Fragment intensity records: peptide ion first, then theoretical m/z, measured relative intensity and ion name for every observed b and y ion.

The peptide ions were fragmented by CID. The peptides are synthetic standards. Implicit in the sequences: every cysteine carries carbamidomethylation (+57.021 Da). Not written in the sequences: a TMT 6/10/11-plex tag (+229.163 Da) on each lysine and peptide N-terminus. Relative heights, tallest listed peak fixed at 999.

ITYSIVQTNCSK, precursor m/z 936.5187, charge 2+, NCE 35
343.254=200 <b1>;376.276=60 <y1>;444.302=200 <b2>;463.308=120 <y2>;589.824=90 <y8^2+>
607.365=240 <b3>;623.338=180 <y3>;694.397=579 <b4>;737.381=330 <y4>;807.481=559 <b5>
838.429=559 <y5>;906.550=759 <b6>;966.488=559 <y6>;1034.608=400 <b7>;1065.556=999 <y7>
1135.656=170 <b8>;1178.640=340 <y8>;1249.699=80 <b9>;1265.672=529 <y9>;1409.730=80 <b10>
1428.735=270 <y10>;1496.762=50 <b11>;1529.783=539 <y11>

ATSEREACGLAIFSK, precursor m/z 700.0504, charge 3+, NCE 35
301.207=50 <b1>;305.692=20 <y3^2+>;376.276=180 <y1>;387.719=70 <b5^2+>;402.255=40 <b2>
452.240=70 <b6^2+>;463.308=509 <y2>;487.759=40 <b7^2+>;489.287=40 <b3>;567.774=90 <b8^2+>
596.285=210 <b9^2+>;610.376=999 <y3>;618.330=160 <b4>;652.827=450 <b10^2+>;688.346=809 <b11^2+>
723.460=430 <y4>;740.911=400 <y11^2+>;744.888=519 <b12^2+>;794.497=370 <y5>;805.432=50 <y12^2+>
818.422=380 <b13^2+>;848.948=100 <y13^2+>;861.938=190 <b14^2+>;899.472=290 <y14^2+>;903.473=10 <b6>
907.581=60 <y6>;964.603=110 <y7>;974.510=40 <b7>;1124.634=30 <y8>;1191.562=10 <b9>
1195.671=50 <y9>;1304.647=40 <b10>;1324.713=30 <y10>;1375.684=70 <b11>;1488.768=50 <b12>
1635.836=20 <b13>

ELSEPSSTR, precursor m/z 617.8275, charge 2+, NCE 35
276.167=10 <y2>;359.213=190 <b1>;363.199=10 <y3>;472.297=120 <b2>;547.283=999 <y5>
559.329=150 <b3>;676.326=30 <y6>;688.371=959 <b4>;763.358=150 <y7>;785.424=20 <b5>
872.456=110 <b6>;876.442=230 <y8>;959.488=70 <b7>;1060.536=70 <b8>

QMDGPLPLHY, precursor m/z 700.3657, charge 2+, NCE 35
319.140=280 <y2>;358.229=50 <b1>;398.721=10 <y7^2+>;432.224=20 <y3>;456.235=20 <y8^2+>
489.269=30 <b2>;529.277=440 <y4>;604.296=899 <b3>;609.829=929 <b9^2+>;642.361=10 <y5>
661.318=80 <b4>;739.414=10 <y6>;758.370=30 <b5>;796.435=519 <y7>;871.455=999 <b6>
911.462=10 <y8>;968.507=30 <b7>;1042.503=20 <y9>;1081.591=719 <b8>

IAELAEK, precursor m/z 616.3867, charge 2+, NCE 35
343.254=539 <b1>;345.223=170 <y4^2+>;376.276=879 <y1>;414.291=330 <b2>;505.318=380 <y2>
543.334=769 <b3>;576.355=559 <y3>;656.418=420 <b4>;689.440=609 <y4>;727.455=290 <b5>
818.482=360 <y5>;856.498=529 <b6>;889.519=999 <y6>

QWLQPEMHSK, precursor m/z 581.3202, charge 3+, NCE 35
300.687=200 <y3^2+>;358.229=140 <b1>;366.207=210 <y4^2+>;376.276=260 <y1>;430.729=50 <y5^2+>
463.308=809 <y2>;479.255=440 <y6^2+>;543.284=40 <y7^2+>;544.308=190 <b2>;599.826=50 <y8^2+>
600.367=450 <y3>;640.326=230 <b8^2+>;657.392=270 <b3>;683.842=190 <b9^2+>;692.866=70 <y9^2+>
731.407=190 <y4>;785.451=999 <b4>;860.450=40 <y5>;957.503=180 <y6>;1011.546=260 <b6>
1142.587=170 <b7>